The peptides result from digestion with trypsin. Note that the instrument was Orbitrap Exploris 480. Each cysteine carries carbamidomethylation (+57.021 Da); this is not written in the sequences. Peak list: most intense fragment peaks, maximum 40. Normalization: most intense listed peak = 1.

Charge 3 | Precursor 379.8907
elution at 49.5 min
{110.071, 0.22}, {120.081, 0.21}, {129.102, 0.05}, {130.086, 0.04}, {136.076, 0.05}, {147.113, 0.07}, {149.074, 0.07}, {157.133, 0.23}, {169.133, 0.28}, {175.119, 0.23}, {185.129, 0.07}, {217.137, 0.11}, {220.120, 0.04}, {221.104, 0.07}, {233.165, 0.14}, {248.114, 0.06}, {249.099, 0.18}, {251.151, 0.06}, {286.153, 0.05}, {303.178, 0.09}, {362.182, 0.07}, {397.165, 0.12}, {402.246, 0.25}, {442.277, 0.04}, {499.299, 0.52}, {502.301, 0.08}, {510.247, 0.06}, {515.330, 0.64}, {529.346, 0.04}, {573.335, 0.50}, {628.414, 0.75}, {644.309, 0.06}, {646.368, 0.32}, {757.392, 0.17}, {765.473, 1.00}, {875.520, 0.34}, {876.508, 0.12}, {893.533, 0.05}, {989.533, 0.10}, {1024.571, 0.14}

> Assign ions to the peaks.
175.119 = y1 +R; 303.178 = y2 +Q; 402.246 = y3 +V; 515.330 = y4 +L; 628.414 = y5 +L; 765.473 = y6 +H; 893.533 = y7 +Q; 1024.571 = y8 +M; 510.247 = b4; 286.153 = y2-NH3; 876.508 = y7-NH3; 217.137 = a2; 251.151 = int HL; 397.165 = int MQH; 110.071 = imm. H

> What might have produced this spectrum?
LMQHLLVQR, very strong

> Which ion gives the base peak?
The signal at m/z 765.473 corresponds to y6, namely the last 6 residues (HLLVQR), charge 1+.

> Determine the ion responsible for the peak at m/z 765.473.
The peak at m/z 765.473 is the ion y6, which here means the last 6 residues (HLLVQR), charge 1+.

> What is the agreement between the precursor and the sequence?
Expected m/z 379.8902; deviation +1.3 ppm.